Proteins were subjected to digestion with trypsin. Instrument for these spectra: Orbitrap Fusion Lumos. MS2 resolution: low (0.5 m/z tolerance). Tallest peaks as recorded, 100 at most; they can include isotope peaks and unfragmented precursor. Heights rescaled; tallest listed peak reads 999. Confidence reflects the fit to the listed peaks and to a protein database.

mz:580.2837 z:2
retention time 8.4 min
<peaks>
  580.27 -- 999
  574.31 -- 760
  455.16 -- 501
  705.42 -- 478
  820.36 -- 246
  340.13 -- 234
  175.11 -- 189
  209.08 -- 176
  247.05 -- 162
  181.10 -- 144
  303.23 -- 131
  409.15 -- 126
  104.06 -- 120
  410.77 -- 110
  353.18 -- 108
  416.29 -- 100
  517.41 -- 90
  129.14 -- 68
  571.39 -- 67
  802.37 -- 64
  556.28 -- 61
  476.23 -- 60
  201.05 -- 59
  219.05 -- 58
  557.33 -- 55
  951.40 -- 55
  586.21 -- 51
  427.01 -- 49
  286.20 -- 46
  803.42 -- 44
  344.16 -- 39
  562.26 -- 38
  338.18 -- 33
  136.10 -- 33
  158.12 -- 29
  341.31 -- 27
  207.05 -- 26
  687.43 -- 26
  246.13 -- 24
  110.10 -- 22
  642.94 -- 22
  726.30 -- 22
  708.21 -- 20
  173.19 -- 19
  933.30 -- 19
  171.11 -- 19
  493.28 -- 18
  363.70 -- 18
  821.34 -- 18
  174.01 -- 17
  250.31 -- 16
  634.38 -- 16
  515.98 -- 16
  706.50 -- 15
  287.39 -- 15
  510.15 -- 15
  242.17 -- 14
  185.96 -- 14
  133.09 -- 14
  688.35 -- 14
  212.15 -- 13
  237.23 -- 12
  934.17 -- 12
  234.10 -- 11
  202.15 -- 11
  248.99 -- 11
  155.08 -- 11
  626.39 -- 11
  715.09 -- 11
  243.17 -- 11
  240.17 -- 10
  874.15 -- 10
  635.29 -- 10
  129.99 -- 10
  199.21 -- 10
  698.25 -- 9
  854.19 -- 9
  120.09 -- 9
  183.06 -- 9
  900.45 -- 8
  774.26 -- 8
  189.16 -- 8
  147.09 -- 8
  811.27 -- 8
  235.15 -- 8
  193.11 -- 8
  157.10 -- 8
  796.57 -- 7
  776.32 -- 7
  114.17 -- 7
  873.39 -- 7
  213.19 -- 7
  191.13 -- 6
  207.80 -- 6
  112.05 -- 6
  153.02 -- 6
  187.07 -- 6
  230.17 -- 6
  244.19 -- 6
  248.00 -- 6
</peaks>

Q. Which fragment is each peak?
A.
175.11: y1
303.23: y2
416.29: y3
517.41: y4
574.31: y5
705.42: y6
353.18: y6^2
820.36: y7
410.77: y7^2
951.40: y8
476.23: y8^2
209.08: b2
340.13: b3
455.16: b4
586.21: b5
158.12: y1-NH3
286.20: y2-NH3
556.28: y5-H2O
687.43: y6-H2O
802.37: y7-H2O
726.30: b7-H2O
181.10: a2
571.39: precursor-H2O^2
104.06: immonium M
706.50: y6 M+1
821.34: y7 M+1

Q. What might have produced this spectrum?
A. (-17.03)-QPMDMGTIKR [99%]